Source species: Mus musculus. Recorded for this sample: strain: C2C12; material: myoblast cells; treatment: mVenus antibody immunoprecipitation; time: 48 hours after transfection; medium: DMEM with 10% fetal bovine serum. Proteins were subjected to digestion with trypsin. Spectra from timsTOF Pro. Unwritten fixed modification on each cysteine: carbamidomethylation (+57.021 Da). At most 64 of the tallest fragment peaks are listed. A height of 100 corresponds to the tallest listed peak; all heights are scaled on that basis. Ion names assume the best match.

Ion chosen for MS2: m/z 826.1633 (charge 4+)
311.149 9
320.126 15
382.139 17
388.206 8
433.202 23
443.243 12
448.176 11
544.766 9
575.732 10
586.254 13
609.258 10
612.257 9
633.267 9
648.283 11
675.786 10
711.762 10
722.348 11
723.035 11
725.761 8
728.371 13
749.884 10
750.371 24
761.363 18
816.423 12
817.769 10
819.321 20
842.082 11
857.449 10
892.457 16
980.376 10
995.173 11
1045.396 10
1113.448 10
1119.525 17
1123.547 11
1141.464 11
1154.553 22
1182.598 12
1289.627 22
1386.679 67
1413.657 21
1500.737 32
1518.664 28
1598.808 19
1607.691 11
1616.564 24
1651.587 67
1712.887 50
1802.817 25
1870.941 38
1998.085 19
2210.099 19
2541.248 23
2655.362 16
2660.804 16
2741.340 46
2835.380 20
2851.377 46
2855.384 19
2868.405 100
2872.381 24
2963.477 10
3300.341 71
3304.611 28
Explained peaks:
320.126,b3
433.202,b4
648.283,b6
728.371,y21^3
750.371,y14^2
892.457,y17^2
1119.525,b10
1182.598,y11-H2O
1386.679,y13
1413.657,b13-H2O
1598.808,y15
1712.887,y16
1802.817,b17
1870.941,y18
2541.248,y24
2741.340,y26
2851.377,y27-H2O
Best match: N(deam)GFIQSLKDDPSQSANVLGEAQ(deam)KLNDSQAPK
Estimated confidence: outside chance
Other contenders: N(deam)GFIQSLKDDPSQSANVLGEAQKLN(deam)DSQAPK - outside chance; N(deam)GFIQSLKDDPSQSANVLGEAQKLNDSQ(deam)APK - outside chance
Measured neutral mass: 3300.624 Da